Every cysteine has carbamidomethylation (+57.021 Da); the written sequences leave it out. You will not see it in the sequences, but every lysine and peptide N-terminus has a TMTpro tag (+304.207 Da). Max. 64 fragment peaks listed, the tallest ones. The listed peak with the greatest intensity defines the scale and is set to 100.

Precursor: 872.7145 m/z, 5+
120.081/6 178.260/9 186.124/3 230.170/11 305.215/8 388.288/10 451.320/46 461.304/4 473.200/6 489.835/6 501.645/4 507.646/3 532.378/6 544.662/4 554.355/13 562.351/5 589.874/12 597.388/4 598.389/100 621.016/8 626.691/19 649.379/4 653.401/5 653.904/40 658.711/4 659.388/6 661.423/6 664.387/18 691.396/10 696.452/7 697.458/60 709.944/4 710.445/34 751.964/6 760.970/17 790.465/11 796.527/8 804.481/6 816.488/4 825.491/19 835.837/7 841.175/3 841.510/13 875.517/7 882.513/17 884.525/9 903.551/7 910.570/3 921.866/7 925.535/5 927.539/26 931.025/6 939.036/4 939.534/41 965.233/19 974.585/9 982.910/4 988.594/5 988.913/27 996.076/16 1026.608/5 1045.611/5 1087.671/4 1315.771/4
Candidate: QKLEAQLTENNIVKEELALLDGSNVVFK
Estimated probability: 99%
Modified residues: only the fixed ones
Chemical formula: C171[13C]28H332N40[15N]8O58
Monoisotopic mass: 4358.5207 Da
Matched intensity: 75%
Backbone bonds with an ion: 22 of 27
Protein match: Prefoldin subunit 6 (Pfdn6, Q03958)
Position in protein: 31-58
Measured neutral mass: 4358.536 Da
Annotated peaks: 451.320 = y1, 598.389 = y2, 697.458 = y3, 796.527 = y4, 910.570 = y5, 489.835 = b3 2+, 554.355 = b4 2+, 589.874 = b5 2+, 653.904 = b6 2+, 710.445 = b7 2+, 760.970 = b8 2+, 825.491 = b9 2+, 882.513 = b10 2+, 939.534 = b11 2+, 996.076 = b12 2+, 1045.611 = b13 2+, 841.510 = b14 3+, 884.525 = b15 3+, 927.539 = b16 3+, 965.233 = b17 3+, 988.913 = b18 3+, 1026.608 = b19 3+, 751.964 = b8-H2O 2+, 816.488 = b9-H2O 2+, 931.025 = b11-NH3 2+, 532.378 = int. VK, 562.351 = int. KE, 661.423 = int. VKE, 691.396 = int. KEE, 790.465 = int. VKEE, 804.481 = int. KEEL, 120.081 = imm. F, 305.215 = intact tag

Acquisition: Sample origin: Mus musculus. Sample details: material: heart. The proteins were cleaved with trypsin. Instrument: Orbitrap Fusion Lumos, HCD.